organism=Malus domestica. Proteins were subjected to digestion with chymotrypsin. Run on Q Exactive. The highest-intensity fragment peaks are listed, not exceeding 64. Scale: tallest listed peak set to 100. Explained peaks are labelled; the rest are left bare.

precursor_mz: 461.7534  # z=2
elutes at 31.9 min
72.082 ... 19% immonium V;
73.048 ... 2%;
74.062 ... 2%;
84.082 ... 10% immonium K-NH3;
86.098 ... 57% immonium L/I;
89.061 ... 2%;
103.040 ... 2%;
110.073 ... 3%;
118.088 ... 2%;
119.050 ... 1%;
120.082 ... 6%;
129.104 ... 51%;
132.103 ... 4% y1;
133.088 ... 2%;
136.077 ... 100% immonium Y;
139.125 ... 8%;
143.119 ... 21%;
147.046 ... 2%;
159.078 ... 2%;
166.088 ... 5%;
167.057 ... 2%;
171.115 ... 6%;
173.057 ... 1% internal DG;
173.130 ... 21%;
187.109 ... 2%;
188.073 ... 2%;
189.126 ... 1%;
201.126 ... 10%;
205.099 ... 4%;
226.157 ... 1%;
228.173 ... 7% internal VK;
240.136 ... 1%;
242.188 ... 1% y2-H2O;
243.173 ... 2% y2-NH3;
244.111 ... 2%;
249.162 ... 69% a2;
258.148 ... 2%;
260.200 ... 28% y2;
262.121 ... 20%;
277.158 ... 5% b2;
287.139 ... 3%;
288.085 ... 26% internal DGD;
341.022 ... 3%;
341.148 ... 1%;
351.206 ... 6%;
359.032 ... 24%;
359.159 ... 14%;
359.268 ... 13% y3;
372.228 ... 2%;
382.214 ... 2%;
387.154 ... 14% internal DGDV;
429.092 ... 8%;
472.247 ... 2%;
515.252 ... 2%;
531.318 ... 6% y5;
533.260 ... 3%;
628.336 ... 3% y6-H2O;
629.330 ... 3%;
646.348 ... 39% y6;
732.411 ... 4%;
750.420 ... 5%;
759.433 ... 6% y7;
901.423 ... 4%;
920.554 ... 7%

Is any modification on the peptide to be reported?
No reportable modification.

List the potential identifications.
YIDGDVKL
Est. probability: 99%
Close rivals: -